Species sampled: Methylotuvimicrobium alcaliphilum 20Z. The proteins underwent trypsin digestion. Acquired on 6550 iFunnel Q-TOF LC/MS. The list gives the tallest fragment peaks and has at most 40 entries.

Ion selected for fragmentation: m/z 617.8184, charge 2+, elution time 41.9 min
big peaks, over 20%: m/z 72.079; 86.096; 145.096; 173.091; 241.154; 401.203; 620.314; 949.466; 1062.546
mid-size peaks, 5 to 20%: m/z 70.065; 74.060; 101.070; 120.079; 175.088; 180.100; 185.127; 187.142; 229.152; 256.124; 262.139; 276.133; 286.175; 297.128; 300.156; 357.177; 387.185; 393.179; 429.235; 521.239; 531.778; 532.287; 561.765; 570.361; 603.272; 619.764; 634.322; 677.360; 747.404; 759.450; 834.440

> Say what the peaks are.
| m/z | ion |
|---|---|
| 74.060 | a1 |
| 86.096 | imm(L/I) |
| 101.070 | imm(Q) |
| 145.096 | a2 |
| 173.091 | b2 |
| 185.127 | internal AL |
| 262.139 | y2 |
| 286.175 | b3 |
| 300.156 | internal ALD |
| 387.185 | internal ALDS |
| 393.179 | y3 |
| 401.203 | b4 |
| 429.235 | internal LDSL |
| 521.239 | y4 |
| 531.778 | y9^2+ |
| 634.322 | y5 |
| 747.404 | y6 |
| 834.440 | y7 |
| 949.466 | y8 |
| 1062.546 | y9 |

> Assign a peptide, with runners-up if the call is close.
TALDSLLQMDK (secure)